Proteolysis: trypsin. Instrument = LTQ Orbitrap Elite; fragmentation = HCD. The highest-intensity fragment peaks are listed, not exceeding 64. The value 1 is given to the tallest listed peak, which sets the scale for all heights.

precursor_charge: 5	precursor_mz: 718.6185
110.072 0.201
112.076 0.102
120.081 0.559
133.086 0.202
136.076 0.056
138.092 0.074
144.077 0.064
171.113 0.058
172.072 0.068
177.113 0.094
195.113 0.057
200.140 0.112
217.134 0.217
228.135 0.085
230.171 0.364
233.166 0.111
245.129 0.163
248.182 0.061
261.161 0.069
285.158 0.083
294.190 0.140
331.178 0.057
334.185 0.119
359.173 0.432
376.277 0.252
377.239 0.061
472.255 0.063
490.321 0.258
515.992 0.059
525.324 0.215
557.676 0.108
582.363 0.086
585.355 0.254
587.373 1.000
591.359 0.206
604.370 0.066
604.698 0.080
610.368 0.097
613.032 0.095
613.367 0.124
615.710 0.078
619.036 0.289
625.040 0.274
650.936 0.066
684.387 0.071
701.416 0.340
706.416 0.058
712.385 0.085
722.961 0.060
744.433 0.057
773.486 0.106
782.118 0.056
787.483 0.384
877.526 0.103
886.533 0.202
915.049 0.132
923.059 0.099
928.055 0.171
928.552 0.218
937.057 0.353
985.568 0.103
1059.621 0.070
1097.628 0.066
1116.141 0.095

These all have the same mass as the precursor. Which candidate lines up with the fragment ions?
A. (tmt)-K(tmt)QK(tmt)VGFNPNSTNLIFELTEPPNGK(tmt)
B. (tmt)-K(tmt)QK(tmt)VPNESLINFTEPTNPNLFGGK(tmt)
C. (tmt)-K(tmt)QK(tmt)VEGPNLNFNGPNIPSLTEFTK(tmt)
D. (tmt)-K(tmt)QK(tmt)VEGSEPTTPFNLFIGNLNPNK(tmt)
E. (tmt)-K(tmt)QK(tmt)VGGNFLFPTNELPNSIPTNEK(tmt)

D, (tmt)-K(tmt)QK(tmt)VEGSEPTTPFNLFIGNLNPNK(tmt).

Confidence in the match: very high
Ion assignments: 376.277 y1 +K(tmt); 490.321 y2 +N; 587.373 y3 +P; 294.190 y3++; 701.416 y4 +N; 928.552 y6 +NL; 985.568 y7 +G; 650.936 b5++; 722.961 b7++ +GS; 787.483 b8++ +E; 525.324 b8+++; 557.676 b9+++ +P; 886.533 b10++ +T; 591.359 b10+++; 937.057 b11++ +T; 625.040 b11+++; 706.416 b13+++ +PF; 1116.141 b14++ +N; 744.433 b14+++; 782.118 b15+++ +L; 684.387 y4-NH3; 877.526 b10-H2O++; 928.055 b11-H2O++; 144.077 int. GN-CO; 171.113 int. IG; 172.072 int. GN; 200.140 int. NL-CO; 217.134 int. PF-CO; 228.135 int. NL; 233.166 int. LF-CO; 245.129 int. PF; 261.161 int. LF; 285.158 int. IGN; 359.173 int. PFN; 472.255 int. PFNL; 120.081 immonium F; 230.171 intact tag